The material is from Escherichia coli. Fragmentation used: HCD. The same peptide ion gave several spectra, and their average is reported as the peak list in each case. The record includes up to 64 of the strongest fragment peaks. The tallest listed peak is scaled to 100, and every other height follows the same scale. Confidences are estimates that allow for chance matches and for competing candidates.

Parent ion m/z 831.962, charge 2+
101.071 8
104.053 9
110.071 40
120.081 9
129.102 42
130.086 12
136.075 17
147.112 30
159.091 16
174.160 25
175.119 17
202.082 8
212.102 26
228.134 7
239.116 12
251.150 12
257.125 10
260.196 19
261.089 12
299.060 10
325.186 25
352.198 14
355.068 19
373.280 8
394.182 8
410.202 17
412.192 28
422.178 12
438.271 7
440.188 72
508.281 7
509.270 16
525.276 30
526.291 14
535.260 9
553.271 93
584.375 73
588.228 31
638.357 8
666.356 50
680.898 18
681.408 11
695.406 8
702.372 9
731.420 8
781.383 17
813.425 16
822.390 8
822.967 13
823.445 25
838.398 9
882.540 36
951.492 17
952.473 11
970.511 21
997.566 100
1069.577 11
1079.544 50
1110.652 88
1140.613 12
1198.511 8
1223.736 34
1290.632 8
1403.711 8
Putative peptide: SNTHLIN(deam)GIQPNLLK
ID confidence: high
PTMs: deamidation on N7; Organism: Escherichia coli
Ions assigned: 997.566 [y9], 553.271 [b5], 1110.652 [y10], 584.375 [y5], 440.188 [b4], 666.356 [b6], 1079.544 [b10], 129.102 [y1-H2O], 110.071 [H immonium], 882.540 [y8], 1223.736 [y11], 525.276 [a5], 147.112 [y1], 412.192 [a4], 212.102 [internal PN], 823.445 [prec-NH3(2+)], 325.186 [internal PNL], 260.196 [y2], 680.898 [y12(2+)], 781.383 [b7], 951.492 [b9], 352.198 [internal THL], 422.178 [b4-H2O], 239.116 [internal TH], 130.086 [y1-NH3], 251.150 [internal HL], 681.408 [y12(2+) iso1], 535.260 [b5-H2O], 702.372 [b13(2+)], 838.398 [b8], 101.071 [Q immonium], 695.406 [y6-NH3], 373.280 [y3], 202.082 [b2], 1403.711 [b13], 638.357 [a6], 1290.632 [b12], 731.420 [y13(2+)], 438.271 [internal PNLL], 228.134 [internal NL]